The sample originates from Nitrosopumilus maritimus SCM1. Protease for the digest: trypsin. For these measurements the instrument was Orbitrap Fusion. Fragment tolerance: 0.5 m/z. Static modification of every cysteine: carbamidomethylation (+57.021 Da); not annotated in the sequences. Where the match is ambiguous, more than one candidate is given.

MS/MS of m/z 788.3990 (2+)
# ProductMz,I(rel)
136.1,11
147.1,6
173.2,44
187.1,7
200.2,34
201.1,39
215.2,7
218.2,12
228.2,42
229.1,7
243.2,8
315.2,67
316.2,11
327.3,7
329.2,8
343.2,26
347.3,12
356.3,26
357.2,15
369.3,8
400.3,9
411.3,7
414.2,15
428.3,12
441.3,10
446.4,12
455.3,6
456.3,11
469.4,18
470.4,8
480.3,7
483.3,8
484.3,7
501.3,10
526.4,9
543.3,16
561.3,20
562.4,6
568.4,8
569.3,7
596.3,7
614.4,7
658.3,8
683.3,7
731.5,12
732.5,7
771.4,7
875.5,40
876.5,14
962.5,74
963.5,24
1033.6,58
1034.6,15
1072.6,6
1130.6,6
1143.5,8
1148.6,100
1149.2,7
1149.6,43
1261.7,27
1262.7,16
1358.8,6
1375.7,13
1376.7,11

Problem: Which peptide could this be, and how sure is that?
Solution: SINLDASSGGIDVEAK
Est. probability: 0.99
Other possibilities: -

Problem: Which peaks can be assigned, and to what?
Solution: y1 at 147.1; y2 at 218.2; y3 at 347.3; y4 at 446.4; y5 at 561.3; y7 at 731.5; y9 at 875.5; y10 at 962.5; y11 at 1033.6; y12 at 1148.6; y13 at 1261.7; y14 at 1375.7; b2 at 201.1; b3 at 315.2; b4 at 428.3; b5 at 543.3; b6 at 614.4; y2-H2O at 200.2; y3-H2O at 329.2; b4-NH3 at 411.3; b5-NH3 at 526.4; b6-H2O at 596.3; b7-H2O at 683.3; a2 at 173.2; a4 at 400.3; y5+i at 562.4; y7+i at 732.5; y9+i at 876.5; y10+i at 963.5; y11+i at 1034.6; y13+i at 1262.7; y14+i at 1376.7

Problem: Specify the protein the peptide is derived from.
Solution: phenylalanine--tRNA ligase (Nmar_1489, A9A4T1), residues 183 to 198.

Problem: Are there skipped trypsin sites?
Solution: None were missed.